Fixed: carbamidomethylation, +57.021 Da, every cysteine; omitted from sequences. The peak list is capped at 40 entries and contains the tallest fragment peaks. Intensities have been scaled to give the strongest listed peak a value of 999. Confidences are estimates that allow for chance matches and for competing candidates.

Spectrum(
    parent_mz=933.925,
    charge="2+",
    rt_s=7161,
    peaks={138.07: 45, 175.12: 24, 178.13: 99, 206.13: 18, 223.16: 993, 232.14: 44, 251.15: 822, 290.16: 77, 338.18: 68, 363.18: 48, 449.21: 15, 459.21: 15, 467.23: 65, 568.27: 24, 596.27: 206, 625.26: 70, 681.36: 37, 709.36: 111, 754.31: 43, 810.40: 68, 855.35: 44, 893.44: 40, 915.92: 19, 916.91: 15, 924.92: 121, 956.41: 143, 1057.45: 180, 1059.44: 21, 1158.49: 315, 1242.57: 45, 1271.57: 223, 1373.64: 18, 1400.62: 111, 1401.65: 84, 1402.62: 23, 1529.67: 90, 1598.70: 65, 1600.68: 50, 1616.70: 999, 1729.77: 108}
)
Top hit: HISEELTTTTEMMMGR (prob. 99%)
Formula: C75H127N21O28S3
Calculated mass: 1865.8322 Da
Backbone bonds with an ion: 15 of 15
From protein: Beta-parvin (PARVB, Q9HBI1)
Species: Homo sapiens
Measured neutral mass: 1865.835 Da
Order not fixed by the main ion series: none
Peaks accounted for: {"175.12": "y1", "223.16": "a2", "232.14": "y2", "251.15": "b2", "338.18": "b3", "363.18": "y3", "449.21": "b4-H2O", "459.21": "ISEE internal", "467.23": "b4", "568.27": "a5", "596.27": "b5", "625.26": "y5", "681.36": "a6", "709.36": "b6", "754.31": "y6", "810.40": "b7", "855.35": "y7", "893.44": "b8-H2O", "924.92": "precursor-H2O++", "956.41": "y8", "1057.45": "y9", "1158.49": "y10", "1242.57": "b11", "1271.57": "y11", "1373.64": "b12", "1400.62": "y12", "1529.67": "y13", "1598.70": "y14-H2O", "1616.70": "y14", "1729.77": "y15"}

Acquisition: The sample was obtained from Homo sapiens. The sample: material: peripheral blood mononuclear cell nuclear extract; treatment: none (nuclear proteome); extract: nuclear extract, FASP digest; method: label-free, SAX fractionation; fraction: SAX pH 4. Fragmentation | HCD.